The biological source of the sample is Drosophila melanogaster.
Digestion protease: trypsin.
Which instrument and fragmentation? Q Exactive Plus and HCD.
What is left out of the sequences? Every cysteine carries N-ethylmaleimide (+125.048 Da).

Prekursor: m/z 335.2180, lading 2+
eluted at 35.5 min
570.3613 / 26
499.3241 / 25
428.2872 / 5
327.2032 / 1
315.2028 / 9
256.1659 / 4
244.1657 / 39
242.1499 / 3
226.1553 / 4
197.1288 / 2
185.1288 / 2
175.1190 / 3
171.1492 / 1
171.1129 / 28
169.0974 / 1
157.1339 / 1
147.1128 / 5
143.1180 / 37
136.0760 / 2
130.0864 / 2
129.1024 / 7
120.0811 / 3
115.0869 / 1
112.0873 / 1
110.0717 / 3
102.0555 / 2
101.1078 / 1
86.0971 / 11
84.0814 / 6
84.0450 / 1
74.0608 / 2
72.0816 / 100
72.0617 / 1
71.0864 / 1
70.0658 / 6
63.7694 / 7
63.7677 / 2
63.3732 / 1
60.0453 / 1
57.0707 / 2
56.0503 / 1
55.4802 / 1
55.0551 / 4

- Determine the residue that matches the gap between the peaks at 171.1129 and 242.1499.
  The step is 71.0370; alanine (A) has residue mass 71.0371 and matches it.

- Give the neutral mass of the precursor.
  668.421 Da. Working: subtract the proton mass 1.00728 from the m/z, then multiply by 2.

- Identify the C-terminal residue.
  That is lysine (K).

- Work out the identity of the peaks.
  147.1128 -> y1, 244.1657 -> y2, 315.2028 -> y3, 428.2872 -> y4, 499.3241 -> y5, 570.3613 -> y6, 171.1129 -> b2, 242.1499 -> b3, 129.1024 -> y1-H2O, 130.0864 -> y1-NH3, 226.1553 -> y2-H2O, 143.1180 -> a2, 157.1339 -> int. AL-CO, 169.0974 -> int. AP, 185.1288 -> int. AL, 256.1659 -> int. AAL, 327.2032 -> int. AALA, 70.0658 -> imm(P), 72.0816 -> imm(V), 84.0814 -> imm(K-NH3), 86.0971 -> imm(L/I), 101.1078 -> imm(K)

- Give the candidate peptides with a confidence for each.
  VAALAPK
Chance of being right: 99%

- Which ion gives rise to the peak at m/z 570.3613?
  Identity of m/z 570.3613: y6 - the last 6 residues (AALAPK), charge 1+.

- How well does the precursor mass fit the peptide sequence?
  We calculate m/z 335.2183, so the error is -1.0 ppm.

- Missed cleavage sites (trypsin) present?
  Zero missed sites.